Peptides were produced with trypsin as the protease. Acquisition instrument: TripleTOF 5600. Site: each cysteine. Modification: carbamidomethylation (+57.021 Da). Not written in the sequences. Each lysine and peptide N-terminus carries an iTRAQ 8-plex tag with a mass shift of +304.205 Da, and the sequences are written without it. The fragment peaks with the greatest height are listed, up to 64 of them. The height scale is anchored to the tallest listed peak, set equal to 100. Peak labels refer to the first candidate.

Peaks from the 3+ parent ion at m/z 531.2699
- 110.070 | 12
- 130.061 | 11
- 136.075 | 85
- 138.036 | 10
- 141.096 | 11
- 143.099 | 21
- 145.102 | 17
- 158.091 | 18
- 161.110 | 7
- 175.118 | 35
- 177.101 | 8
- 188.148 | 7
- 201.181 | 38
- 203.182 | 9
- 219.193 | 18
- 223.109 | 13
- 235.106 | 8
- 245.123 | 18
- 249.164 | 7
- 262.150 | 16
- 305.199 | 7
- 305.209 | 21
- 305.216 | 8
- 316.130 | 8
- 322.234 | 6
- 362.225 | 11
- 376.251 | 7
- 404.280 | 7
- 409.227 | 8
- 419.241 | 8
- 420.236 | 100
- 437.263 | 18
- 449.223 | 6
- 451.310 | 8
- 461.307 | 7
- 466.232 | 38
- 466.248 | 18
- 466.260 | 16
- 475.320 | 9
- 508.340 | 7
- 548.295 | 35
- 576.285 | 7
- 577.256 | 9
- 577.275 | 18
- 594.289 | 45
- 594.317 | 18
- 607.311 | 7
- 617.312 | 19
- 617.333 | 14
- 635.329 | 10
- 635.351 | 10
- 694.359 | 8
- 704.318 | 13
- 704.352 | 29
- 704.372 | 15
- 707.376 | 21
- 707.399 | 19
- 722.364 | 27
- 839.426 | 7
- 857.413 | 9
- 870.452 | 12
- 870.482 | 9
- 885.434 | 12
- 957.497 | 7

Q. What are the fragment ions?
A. b1 = 420.236; immonium Y = 136.075; y5 = 594.289; b2 = 548.295; y1 = 175.118; b4-H2O = 704.352; b4 = 722.364; y6 = 707.376; b3-H2O = 617.312; y2-NH3 = 245.123; y5-NH3 = 577.275; y1-NH3 = 158.091; y4 = 466.248; y2 = 262.150; y7 = 870.452; b5 = 885.434; b3 = 635.329; y3 = 409.227; internal FS = 235.106; y5-H2O = 576.285; y8 = 957.497; y4-NH3 = 449.223

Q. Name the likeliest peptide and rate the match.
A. DQSSYLQGFSR
Match probability: 99%
Alternative assignments: none in contention

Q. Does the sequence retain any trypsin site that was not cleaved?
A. Zero missed sites.

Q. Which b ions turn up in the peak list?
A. b1, b2, b3, b4 and b5.